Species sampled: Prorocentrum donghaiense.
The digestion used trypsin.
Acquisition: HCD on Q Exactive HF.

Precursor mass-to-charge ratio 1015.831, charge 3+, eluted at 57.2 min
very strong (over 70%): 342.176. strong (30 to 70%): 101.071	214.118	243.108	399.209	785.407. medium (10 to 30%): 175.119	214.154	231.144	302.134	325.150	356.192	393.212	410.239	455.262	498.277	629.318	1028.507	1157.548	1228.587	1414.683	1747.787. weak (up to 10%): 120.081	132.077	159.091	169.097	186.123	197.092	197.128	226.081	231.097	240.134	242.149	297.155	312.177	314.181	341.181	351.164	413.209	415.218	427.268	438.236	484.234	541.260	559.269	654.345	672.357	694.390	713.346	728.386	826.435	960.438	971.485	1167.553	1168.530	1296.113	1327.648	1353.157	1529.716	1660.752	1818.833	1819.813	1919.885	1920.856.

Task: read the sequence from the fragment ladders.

Precursor m/z = 1015.831, charge = 3+, neutral mass = 3044.471 Da.

y ions: C-terminus first, starting mass water plus a proton (19.018):
y1 175.119: +156.101 = R
y2 312.177: +137.058 = H
y3 399.209: +87.032 = S
y4 498.277: +99.068 = V
y5 629.318: +131.041 = M
y6 728.386: +99.068 = V
y7 785.407: +57.021 = G
y8 971.485: +186.078 = W
y9 1028.507: +57.022 = G
y10 1157.548: +129.041 = E
y11 1228.587: +71.039 = A
y12 1327.648: +99.061 = V
y13 1414.683: +87.035 = S
y14 1529.716: +115.033 = D
y15 1660.752: +131.036 = M
y16 1747.787: +87.035 = S
y17 1818.833: +71.046 = A
y18 1919.885: +101.052 = T
MH+ - last y ion: 1125.59 = a gap, left open

Series: b; read from: N-terminus; start: a proton (1.007):
b2 214.118: +213.111 = perhaps G + R, or N + V (order unknown)
b3 342.176: +128.058 = Q
b4 455.262: +113.086 = L/I

Joining the ladders at b 455.262 and y 1919.885: 671.34 = a gap, left open

These singly charged ions give only part of the sequence: <213.111>QL<671.34>TASMDSVAEGWGVMVSHR. I and L are not distinguished.

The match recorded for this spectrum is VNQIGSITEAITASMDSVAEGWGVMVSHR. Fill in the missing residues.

213.111: VN, 213.111 by calculation
671.34: GSITEAI, 671.349 by calculation
The whole peptide comes to 3044.470 Da, against 3044.471 measured.

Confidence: 0.99
Interpreted peaks: imm(Q) 101.07 | imm(W) 159.09 | y1 175.12 | a2 186.12 | b2-NH3 197.09 | b2 214.12 | int. QI-CO 214.15 | int. TE 231.10 | int. QI 242.15 | int. NQ 243.11 | int. TEA 302.13 | y2 312.18 | a3 314.18 | b3-NH3 325.15 | b3 342.18 | int. NQI 356.19 | y3 399.21 | int. ITEA 415.22 | a4 427.27 | b4-NH3 438.24 | b4 455.26 | y4 498.28 | y5 629.32 | b7-H2O 694.39 | y6 728.39 | y7 785.41 | y18 2+ 960.44 | y8 971.49 | y9 1028.51 | y10 1157.55 | y22 2+ 1167.55 | y11 1228.59 | y25 2+ 1296.11 | y12 1327.65 | y13 1414.68 | y14 1529.72 | y15 1660.75 | y16 1747.79 | y17 1818.83 | y18 1919.89